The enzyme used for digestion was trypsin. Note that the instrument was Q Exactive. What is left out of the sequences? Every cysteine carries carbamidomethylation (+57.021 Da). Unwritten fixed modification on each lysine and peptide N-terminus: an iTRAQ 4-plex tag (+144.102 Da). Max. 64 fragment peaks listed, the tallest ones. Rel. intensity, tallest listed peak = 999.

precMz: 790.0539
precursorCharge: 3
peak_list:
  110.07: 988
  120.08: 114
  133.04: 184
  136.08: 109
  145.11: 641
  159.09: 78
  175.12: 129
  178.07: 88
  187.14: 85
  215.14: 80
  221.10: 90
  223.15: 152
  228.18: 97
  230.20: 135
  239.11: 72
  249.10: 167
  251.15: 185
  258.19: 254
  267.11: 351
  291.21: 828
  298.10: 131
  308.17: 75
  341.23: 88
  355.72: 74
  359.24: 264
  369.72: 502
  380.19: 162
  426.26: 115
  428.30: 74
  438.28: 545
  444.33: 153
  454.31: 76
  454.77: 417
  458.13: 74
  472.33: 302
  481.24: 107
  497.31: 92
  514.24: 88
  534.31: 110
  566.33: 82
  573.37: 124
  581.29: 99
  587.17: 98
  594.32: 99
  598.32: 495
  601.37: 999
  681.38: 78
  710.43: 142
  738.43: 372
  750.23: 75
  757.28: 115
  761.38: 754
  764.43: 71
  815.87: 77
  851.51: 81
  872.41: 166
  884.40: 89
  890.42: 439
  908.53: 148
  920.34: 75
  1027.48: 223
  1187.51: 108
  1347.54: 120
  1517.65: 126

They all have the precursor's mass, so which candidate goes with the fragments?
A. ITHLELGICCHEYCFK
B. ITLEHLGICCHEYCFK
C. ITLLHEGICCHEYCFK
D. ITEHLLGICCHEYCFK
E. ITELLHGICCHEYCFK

ITLEHLGICCHEYCFK, choice B. How many b and y ions match? 19 for A, 22 for B, 17 for C, 20 for D and 18 for E.

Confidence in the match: 0.99
Explained peaks:
601.37	b4
110.07	Imm-H
291.21	y1
761.38	y4
145.11	tag ion
438.28	y2
369.72	b5²⁺
598.32	y3
890.42	y5
454.77	b7²⁺
738.43	b5
267.11	int. EH
472.33	b3
359.24	b2
258.19	b1
1027.48	y6
251.15	int. HL
133.04	Imm-C(cam)
249.10	int. EH-H2O
872.41	y5-H2O
380.19	int. LEH
444.33	a3
223.15	int. HL-CO
908.53	b7
710.43	a5
230.20	a1
298.10	int. CH
1517.65	y10
573.37	a4
1347.54	y8
426.26	b6²⁺
120.08	Imm-F
136.08	Imm-Y
1187.51	y7
481.24	int. TLEH
581.29	y3-NH3
587.17	int. CCHE
884.40	y12²⁺
514.24	y6²⁺
341.23	b2-H2O
187.14	int. TL-CO
851.51	b6
215.14	int. TL
815.87	y11²⁺
454.31	b3-H2O
308.17	int. HLG
458.13	int. CCH
239.11	int. EH-CO